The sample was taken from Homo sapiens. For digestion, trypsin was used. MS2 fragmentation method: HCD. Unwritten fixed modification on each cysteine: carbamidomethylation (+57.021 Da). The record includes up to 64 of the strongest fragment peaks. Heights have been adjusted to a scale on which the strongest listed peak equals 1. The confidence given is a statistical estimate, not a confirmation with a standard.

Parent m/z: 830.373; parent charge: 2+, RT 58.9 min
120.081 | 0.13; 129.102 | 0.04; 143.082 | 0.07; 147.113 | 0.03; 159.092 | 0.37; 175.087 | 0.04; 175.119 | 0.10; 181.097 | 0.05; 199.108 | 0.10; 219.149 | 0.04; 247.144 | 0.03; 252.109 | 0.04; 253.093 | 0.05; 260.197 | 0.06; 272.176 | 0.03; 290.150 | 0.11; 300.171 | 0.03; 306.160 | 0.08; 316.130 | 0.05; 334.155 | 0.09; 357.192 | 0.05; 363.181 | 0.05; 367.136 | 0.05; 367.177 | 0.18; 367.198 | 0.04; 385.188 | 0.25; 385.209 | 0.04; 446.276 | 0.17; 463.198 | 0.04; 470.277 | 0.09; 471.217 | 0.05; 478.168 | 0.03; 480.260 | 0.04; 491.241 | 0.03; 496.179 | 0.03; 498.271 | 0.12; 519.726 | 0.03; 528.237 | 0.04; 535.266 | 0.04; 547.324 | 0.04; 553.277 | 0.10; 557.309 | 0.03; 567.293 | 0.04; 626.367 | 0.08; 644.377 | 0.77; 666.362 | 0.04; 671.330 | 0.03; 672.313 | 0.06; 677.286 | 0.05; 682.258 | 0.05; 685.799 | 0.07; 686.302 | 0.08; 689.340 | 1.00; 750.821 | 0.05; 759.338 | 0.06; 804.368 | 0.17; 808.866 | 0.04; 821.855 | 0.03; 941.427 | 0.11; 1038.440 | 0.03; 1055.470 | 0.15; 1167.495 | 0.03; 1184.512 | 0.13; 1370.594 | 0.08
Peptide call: [Carbamyl]-VFWENHDPTQGMR
Match probability: 0.99
Formula: C72H102N22O22S
Monoisotopic mass: 1658.7260 Da
Cleavages seen: 11 of 12
Protein's organism: Homo sapiens
Precursor neutral mass: 1658.731 Da
Fragment matches:
y6	689.340
imm W	159.092
y7	804.368
y9	1055.470
y10	1184.512
imm F	120.081
y8	941.427
b2	290.150
int PT	199.108
y1	175.119
int FW	334.155
y2	306.160
y11²⁺ 13C	686.302
y11	1370.594
b1	143.082
y11²⁺	685.799
y12²⁺	759.338
y6-NH3	672.313
y3	363.181
int WE	316.130
int HD	253.093
y8²⁺	471.217
y11-NH3²⁺	677.286
y12-NH3²⁺	750.821
int NHD	367.136
int PT-H2O	181.097
y9²⁺	528.237
int FWE	463.198
int NH	252.109
y6-H2O	671.330
y9-NH3	1038.440
y4	491.241
y10-NH3	1167.495
int ENHD	496.179
p-NH3²⁺	821.855
y9-NH3²⁺	519.726